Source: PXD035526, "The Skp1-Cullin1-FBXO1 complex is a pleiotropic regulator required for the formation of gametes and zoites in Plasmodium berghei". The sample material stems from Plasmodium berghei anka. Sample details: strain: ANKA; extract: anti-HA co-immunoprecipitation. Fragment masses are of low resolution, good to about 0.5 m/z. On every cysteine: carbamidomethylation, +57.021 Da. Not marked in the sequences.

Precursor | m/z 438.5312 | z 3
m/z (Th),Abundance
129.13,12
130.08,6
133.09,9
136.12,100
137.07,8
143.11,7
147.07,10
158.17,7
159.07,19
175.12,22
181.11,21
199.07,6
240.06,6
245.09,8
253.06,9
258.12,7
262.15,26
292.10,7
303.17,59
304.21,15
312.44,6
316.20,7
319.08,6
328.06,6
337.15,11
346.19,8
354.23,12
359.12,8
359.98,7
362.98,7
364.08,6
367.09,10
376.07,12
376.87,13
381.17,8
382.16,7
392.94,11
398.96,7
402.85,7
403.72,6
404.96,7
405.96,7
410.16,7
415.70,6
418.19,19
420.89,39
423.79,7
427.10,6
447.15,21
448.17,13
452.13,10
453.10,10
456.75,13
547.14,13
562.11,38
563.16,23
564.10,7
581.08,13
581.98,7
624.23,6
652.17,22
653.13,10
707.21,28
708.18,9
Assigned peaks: [(175.12, "y1"), (303.17, "y2"), (418.19, "y3"), (547.14, "y4"), (707.21, "y5"), (354.23, "y5++"), (447.15, "y7++"), (292.10, "b2"), (420.89, "b3"), (136.12, "immonium Y"), (708.18, "y5 isotope")]
Putative peptide: YQESVCEN(deam)KR
Confidence in the match: 99%
Precursor mass error: +0.0 ppm
Explained intensity: 38%
Bonds covered: 7 of 9